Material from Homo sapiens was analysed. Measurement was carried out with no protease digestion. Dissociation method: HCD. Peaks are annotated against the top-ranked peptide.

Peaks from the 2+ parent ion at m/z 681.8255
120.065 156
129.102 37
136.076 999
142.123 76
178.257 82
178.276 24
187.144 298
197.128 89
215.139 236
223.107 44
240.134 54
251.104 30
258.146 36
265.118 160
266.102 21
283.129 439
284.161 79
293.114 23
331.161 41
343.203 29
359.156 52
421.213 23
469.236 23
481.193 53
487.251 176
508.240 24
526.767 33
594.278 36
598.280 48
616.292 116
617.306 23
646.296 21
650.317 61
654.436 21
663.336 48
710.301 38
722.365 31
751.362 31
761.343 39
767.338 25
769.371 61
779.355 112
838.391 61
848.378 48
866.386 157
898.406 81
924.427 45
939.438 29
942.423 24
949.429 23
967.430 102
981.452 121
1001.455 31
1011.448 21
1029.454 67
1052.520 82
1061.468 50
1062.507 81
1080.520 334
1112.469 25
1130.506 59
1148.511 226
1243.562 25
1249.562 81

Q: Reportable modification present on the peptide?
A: No modification to report.

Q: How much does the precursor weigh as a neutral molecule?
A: 1361.636 Da; that is (m/z − 1.00728) times 2.

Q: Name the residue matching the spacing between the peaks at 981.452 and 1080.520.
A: Taking the difference yields 99.068, in agreement with valine (V), residue mass 99.068.

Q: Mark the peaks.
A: 120.065 y1 | 283.129 y2 | 769.371 y7 | 898.406 y8 | 1061.468 y9 | 1148.511 y10 | 1249.562 y11 | 215.139 b2 | 594.278 b5 | 722.365 b6 | 924.427 b8 | 981.452 b9 | 1080.520 b10 | 265.118 y2-H2O | 421.213 y4-H2O | 751.362 y7-H2O | 1130.506 y10-H2O | 197.128 b2-H2O | 284.161 b3-H2O | 1062.507 b10-H2O | 187.144 a2 | 1052.520 a10 | 223.107 int SY-CO | 240.134 int EK-H2O | 251.104 int SY | 258.146 int EK | 293.114 int YE | 331.161 int KSD | 359.156 int SDGV | 481.193 int TSYE | 508.240 int SYEK | 136.076 imm(Y)

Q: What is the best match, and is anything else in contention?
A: ITSYEKSDGVYT
Reliability: 0.99

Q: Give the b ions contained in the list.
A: b2, b5, b6, b8, b9 and b10.

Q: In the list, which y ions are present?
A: y1, y2, y7, y8, y9, y10 and y11.

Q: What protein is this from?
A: High affinity immunoglobulin epsilon receptor subunit gamma (FCER1G, P30273), residues 55 to 66.